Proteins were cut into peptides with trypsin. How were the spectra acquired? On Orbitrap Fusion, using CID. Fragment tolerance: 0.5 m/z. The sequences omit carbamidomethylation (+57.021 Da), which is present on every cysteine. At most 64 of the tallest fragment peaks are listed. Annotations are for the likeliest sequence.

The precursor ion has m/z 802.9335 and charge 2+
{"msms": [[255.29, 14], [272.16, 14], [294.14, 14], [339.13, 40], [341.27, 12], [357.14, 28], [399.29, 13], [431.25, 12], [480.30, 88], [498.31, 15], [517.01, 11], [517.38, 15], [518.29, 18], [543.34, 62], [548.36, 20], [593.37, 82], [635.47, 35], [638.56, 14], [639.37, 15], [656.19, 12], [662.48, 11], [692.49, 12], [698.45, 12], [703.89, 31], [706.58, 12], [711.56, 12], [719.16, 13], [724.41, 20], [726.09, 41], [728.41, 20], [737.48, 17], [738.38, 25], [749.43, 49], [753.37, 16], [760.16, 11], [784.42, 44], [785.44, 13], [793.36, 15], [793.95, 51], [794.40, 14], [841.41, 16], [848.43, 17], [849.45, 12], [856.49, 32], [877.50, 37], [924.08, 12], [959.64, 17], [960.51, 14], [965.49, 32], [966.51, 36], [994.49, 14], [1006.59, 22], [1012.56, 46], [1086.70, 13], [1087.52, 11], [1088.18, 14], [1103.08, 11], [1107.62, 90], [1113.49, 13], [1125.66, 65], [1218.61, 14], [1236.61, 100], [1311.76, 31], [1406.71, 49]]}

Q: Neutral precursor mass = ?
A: The value is 1603.852 Da, the product of (m/z − 1.00728) and 2.

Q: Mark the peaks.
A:
294.14 → y2+
341.27 → a4+
480.30 → y3+
498.31 → b5+
593.37 → y4+
692.49 → y5+
703.89 → y12++
728.41 → b7+
749.43 → y6+
753.37 → y13++
793.95 → p-H2O++
856.49 → b8+
877.50 → y7+
994.49 → b10-H2O+
1006.59 → y8+
1012.56 → b10+
1107.62 → y9+
1125.66 → b11+
1218.61 → y10-H2O+
1236.61 → y10+
1311.76 → b12+
1406.71 → y12+

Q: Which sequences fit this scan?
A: VVGLETEQGVIWFK
Assignment confidence: 99%